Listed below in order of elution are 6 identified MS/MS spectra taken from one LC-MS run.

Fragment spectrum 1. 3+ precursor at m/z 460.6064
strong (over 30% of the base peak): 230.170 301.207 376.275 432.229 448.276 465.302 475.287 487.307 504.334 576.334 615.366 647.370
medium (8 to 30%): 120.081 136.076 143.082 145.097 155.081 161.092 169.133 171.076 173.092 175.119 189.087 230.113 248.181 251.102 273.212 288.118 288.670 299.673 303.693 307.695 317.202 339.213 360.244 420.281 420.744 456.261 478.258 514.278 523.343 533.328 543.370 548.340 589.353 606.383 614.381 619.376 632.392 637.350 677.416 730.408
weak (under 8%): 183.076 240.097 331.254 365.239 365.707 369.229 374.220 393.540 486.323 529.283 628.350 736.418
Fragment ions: 376.275 [y1], 504.334 [y2], 632.392 [y3], 301.207 [b1], 448.276 [b2], 576.334 [b3], 647.370 [b4], 486.323 [y2-H2O], 487.307 [y2-NH3], 614.381 [y3-H2O], 615.366 [y3-NH3], 730.408 [b5-H2O], 273.212 [a1], 420.281 [a2], 548.340 [a3], 619.376 [a4], 145.097 [AT-CO internal], 155.081 [AT-H2O internal], 173.092 [AT internal], 230.113 [TQ internal], 120.081 [imm F], 230.170 [intact tag]
Rank 1: [TMT6plex]-AFQATQQK[TMT6plex] (confidence 0.99)
Modified residues: a TMT 6/10/11-plex tag on the N-terminus and a TMT 6/10/11-plex tag on K8; Molecular formula: C56[13C]8H104N14[15N]2O17; Bonds covered: 7 of 7; Protein: Histone-lysine N-methyltransferase SETD7 (SETD7, Q8WTS6); Taxon: Homo sapiens; Measured neutral mass: 1378.797 Da; Order not fixed by the main ion series: none

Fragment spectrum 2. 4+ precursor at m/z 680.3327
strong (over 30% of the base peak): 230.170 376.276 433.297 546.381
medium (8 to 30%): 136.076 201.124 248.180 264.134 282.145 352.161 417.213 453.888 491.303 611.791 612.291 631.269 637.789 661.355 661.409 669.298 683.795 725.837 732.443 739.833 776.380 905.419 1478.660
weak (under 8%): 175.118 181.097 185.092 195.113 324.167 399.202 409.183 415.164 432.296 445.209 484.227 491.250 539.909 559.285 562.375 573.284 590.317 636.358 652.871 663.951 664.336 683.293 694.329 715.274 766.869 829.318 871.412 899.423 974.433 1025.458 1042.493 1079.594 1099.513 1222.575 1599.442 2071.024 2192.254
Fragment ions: 376.276 [y1], 433.297 [y2], 546.381 [y3], 661.409 [y4], 732.443 [y5], 1079.594 [y8], 352.161 [b3], 409.183 [b4], 1025.458 [b9], 636.358 [y10-H2O++], 1478.660 [b13-CH4SO], 324.167 [a3], 264.134 [PPS-H2O internal], 282.145 [PPS internal], 445.209 [PPSY internal], 631.269 [PPSYAD internal], 136.076 [imm Y], 230.170 [intact tag]
Rank 1: [Acetyl]-ATHGQTC[Carbamidomethyl]ARPM[Oxidation]C[Carbamidomethyl]IPPSYADLGK[TMT6plex] (confidence 0.90)
Modified residues: acetylation on the N-terminus, carbamidomethylation on C7, oxidation on M11, carbamidomethylation on C12 and a TMT 6/10/11-plex tag on K22; Molecular formula: C112[13C]4H185N32[15N]O36S3; Bonds covered: 9 of 21; Protein: Non-selective voltage-gated ion channel VDAC2 (VDAC2, P45880); Taxon: Homo sapiens; Measured neutral mass: 2717.302 Da; Order not fixed by the main ion series: A1-H3, Q5-R9, P10-P14, P15-Y17

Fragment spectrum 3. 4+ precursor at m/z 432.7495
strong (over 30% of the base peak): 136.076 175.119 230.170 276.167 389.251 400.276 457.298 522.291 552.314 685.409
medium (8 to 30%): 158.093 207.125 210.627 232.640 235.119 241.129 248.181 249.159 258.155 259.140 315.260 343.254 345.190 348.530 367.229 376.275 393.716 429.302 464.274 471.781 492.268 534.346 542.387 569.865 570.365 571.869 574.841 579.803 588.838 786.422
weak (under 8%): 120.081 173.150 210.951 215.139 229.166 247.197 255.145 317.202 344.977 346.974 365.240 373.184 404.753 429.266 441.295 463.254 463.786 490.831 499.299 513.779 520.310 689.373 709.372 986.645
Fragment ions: 175.119 [y1], 276.167 [y2], 389.251 [y3], 552.314 [y4], 689.373 [y5], 345.190 [y5++], 786.422 [y6], 393.716 [y6++], 522.291 [y8++], 348.530 [y8+++], 579.803 [y9++], 343.254 [b1], 400.276 [b2], 457.298 [b3], 685.409 [b5], 471.781 [b7++], 520.310 [b8++], 588.838 [b9++], 158.093 [y1-NH3], 258.155 [y2-H2O], 259.140 [y2-NH3], 463.254 [y7-NH3++], 513.779 [y8-NH3++], 315.260 [a1], 429.302 [a3], 207.125 [PH-CO internal], 215.139 [IT internal], 235.119 [PH internal], 373.184 [DTR internal], 492.268 [TRPH internal], 136.076 [imm Y], 230.170 [intact tag]
Rank 1: [TMT6plex]-LGGLDTRPHYITR (confidence 0.99)
Modified residues: a TMT 6/10/11-plex tag on the N-terminus; Molecular formula: C74[13C]4H127N22[15N]O21; Bonds covered: 11 of 12; Protein: Vacuolar protein sorting-associated protein 52 homolog (VPS52, Q8N1B4); Taxon: Homo sapiens; Measured neutral mass: 1726.969 Da; Order not fixed by the main ion series: T6-R7

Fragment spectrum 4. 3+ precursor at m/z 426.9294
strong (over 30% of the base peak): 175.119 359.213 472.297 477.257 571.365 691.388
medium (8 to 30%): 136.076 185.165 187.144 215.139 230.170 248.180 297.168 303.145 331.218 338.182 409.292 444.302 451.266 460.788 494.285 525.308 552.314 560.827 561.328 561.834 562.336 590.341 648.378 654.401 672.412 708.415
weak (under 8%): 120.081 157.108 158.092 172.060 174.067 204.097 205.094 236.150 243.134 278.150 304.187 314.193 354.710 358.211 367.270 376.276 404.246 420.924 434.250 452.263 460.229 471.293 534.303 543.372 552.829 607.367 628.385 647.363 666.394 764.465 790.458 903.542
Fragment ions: 175.119 [y1], 331.218 [y2], 494.285 [y3], 607.367 [y4], 304.187 [y4++], 708.415 [y5], 354.710 [y5++], 404.246 [y6++], 460.788 [y7++], 359.213 [b1], 472.297 [b2], 571.365 [b3], 672.412 [b4], 552.829 [b7++], 157.108 [y1-H2O], 158.092 [y1-NH3], 314.193 [y2-NH3], 477.257 [y3-NH3], 590.341 [y4-NH3], 691.388 [y5-NH3], 790.458 [y6-NH3], 903.542 [y7-NH3], 654.401 [b4-H2O], 444.302 [a2], 543.372 [a3], 420.924 [p-H2O+++], 187.144 [TL-CO internal], 215.139 [TL internal], 534.303 [TLYR internal], 136.076 [imm Y], 230.170 [intact tag]
Rank 1: [TMT6plex]-ELVTLYRR (confidence 0.99)
Modified residues: a TMT 6/10/11-plex tag on the N-terminus; Molecular formula: C55[13C]4H100N15[15N]O15; Bonds covered: 7 of 7; Protein: Pleckstrin homology domain-containing family O member 2 (PLEKHO2, Q8TD55); Taxon: Homo sapiens; Measured neutral mass: 1277.766 Da; Order not fixed by the main ion series: none

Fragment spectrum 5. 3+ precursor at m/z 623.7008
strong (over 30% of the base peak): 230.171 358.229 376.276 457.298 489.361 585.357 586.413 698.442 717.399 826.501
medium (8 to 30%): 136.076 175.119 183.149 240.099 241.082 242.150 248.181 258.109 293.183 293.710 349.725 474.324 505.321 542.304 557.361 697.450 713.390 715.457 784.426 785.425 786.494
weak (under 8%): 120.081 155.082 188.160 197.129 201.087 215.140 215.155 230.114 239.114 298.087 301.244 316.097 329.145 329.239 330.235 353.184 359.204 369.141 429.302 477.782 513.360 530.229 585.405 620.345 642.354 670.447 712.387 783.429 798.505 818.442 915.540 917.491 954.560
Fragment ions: 376.276 [y1], 489.361 [y2], 586.413 [y3], 293.710 [y3++], 715.457 [y4], 786.494 [y5], 915.540 [y6], 358.229 [b1], 457.298 [b2], 585.357 [b3], 698.442 [b4], 826.501 [b5], 954.560 [b6], 697.450 [y4-H2O], 330.235 [a1], 429.302 [a2], 557.361 [a3], 670.447 [a4], 798.505 [a5], 201.087 [EA internal], 230.114 [QE-CO internal], 240.099 [QE-H2O internal], 242.150 [QL internal], 258.109 [QE internal], 329.145 [QEA internal], 230.171 [intact tag]
Rank 1: [TMT6plex]-QVQLQQEAEPLK[TMT6plex] (confidence 0.99)
Modified residues: a TMT 6/10/11-plex tag on the N-terminus and a TMT 6/10/11-plex tag on K12; Molecular formula: C77[13C]8H143N19[15N]2O25; Bonds covered: 11 of 11; Protein: Cip1-interacting zinc finger protein (CIZ1, Q9ULV3); Taxon: Homo sapiens; Measured neutral mass: 1868.081 Da; Order not fixed by the main ion series: none

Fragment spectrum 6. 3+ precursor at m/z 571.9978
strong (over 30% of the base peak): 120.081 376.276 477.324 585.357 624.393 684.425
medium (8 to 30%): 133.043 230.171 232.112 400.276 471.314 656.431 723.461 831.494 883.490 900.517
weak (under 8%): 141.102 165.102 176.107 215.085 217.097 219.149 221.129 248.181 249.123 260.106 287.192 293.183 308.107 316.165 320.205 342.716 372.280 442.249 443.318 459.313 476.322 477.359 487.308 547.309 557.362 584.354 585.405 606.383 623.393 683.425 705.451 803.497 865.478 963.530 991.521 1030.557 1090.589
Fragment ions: 376.276 [y1], 477.324 [y2], 624.393 [y3], 723.461 [y4], 883.490 [y5], 442.249 [y5++], 1030.557 [y6], 287.192 [b1], 400.276 [b2], 471.314 [b3], 585.357 [b4], 684.425 [b5], 831.494 [b6], 991.521 [b7], 1090.589 [b8], 459.313 [y2-H2O], 606.383 [y3-H2O], 705.451 [y4-H2O], 865.478 [y5-H2O], 372.280 [a2], 443.318 [a3], 557.362 [a4], 656.431 [a5], 803.497 [a6], 963.530 [a7], 221.129 [FT-CO internal], 232.112 [C[Carbamidomethyl]V-CO internal], 249.123 [FT internal], 260.106 [C[Carbamidomethyl]V internal], 308.107 [FC[Carbamidomethyl] internal], 120.081 [imm F], 133.043 [imm C(cam)], 230.171 [intact tag]
Rank 1: [TMT6plex]-GLANVFC[Carbamidomethyl]VFTK[TMT6plex] (confidence 0.99)
Modified residues: a TMT 6/10/11-plex tag on the N-terminus, carbamidomethylation on C7 and a TMT 6/10/11-plex tag on K11; Molecular formula: C74[13C]8H130N16[15N]2O19S; Bonds covered: 10 of 10; Protein: Tumor necrosis factor alpha-induced protein 2 (TNFAIP2, Q03169); Taxon: Homo sapiens; Measured neutral mass: 1712.972 Da; Order not fixed by the main ion series: none

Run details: The specimen is from Homo sapiens. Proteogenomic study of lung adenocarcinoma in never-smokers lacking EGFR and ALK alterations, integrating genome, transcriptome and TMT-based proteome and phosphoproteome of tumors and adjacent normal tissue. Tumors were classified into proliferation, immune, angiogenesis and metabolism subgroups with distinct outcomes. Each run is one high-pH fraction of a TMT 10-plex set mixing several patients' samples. The sample: material: lung tissue; clinical group: never-smoker lung adenocarcinoma without EGFR or ALK alteration; extract: tryptic peptides, high-pH reversed-phase fraction, global proteome; fraction: 10. Digested with trypsin. Acquisition: HCD on Q Exactive.